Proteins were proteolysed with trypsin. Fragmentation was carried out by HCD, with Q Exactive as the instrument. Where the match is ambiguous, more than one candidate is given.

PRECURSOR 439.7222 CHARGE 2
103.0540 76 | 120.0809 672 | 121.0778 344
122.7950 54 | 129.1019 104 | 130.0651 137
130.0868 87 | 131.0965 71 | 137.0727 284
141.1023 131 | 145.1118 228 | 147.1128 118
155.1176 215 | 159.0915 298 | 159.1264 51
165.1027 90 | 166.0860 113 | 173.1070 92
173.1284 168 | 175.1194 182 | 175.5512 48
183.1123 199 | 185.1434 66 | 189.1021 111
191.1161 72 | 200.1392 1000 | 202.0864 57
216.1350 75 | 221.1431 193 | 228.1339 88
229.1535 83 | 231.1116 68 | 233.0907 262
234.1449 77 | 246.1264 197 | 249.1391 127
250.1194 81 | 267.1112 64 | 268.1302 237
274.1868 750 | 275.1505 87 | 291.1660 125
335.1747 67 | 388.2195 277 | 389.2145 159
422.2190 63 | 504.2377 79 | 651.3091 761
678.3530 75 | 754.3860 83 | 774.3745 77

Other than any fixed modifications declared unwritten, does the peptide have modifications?
None.

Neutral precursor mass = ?
877.430 Da, calculated as (m/z − 1.00728) × 2.

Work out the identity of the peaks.
a2	200.1392
y5	651.3091
y2	274.1868
imm F	120.0809
y1	175.1194
y3	389.2145
b2	228.1339
y4	504.2377

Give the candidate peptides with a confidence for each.
NIFDDVR
Estimated confidence: 0.95

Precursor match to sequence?
m/z (calc) = 439.7220; error = +0.5 ppm.